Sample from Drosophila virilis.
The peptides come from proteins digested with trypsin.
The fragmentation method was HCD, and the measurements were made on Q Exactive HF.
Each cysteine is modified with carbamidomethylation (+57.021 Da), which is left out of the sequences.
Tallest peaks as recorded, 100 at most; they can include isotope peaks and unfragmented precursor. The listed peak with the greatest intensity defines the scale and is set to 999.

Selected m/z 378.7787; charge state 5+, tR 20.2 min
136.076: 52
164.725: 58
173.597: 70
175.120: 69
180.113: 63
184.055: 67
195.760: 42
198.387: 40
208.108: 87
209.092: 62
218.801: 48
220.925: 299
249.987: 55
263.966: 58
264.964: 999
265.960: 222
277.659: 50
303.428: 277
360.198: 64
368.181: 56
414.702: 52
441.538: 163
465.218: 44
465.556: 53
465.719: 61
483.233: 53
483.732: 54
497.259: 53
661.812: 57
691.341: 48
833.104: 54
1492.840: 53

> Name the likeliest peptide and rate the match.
{"QPPSSAGYHHHGHHQGR": "99%"}

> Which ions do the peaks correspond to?
y11^3+ = 441.538, b2-H2O = 208.108, y1 = 175.120, y3 = 360.198, b2-NH3 = 209.092, y11^2+ = 661.812, y9^3+ = 368.181, y8^2+ M+1 = 483.732, y8^2+ = 483.233, y4 = 497.259, b13^3+ M+1 = 465.556, imm. Y = 136.076, y7^2+ = 414.702, y6 = 691.341, b13^3+ = 465.218

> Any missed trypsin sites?
The peptide contains none.

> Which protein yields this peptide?
Uncharacterized protein, isoform B (Dvir\GJ23189, B4M087), residues 630 to 646.

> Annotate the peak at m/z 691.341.
Peak at m/z 691.341, assigned y6: the last 6 residues (GHHQGR), charge 1+.

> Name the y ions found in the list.
y1, y3, y4, y6, y7, y8, y9 and y11.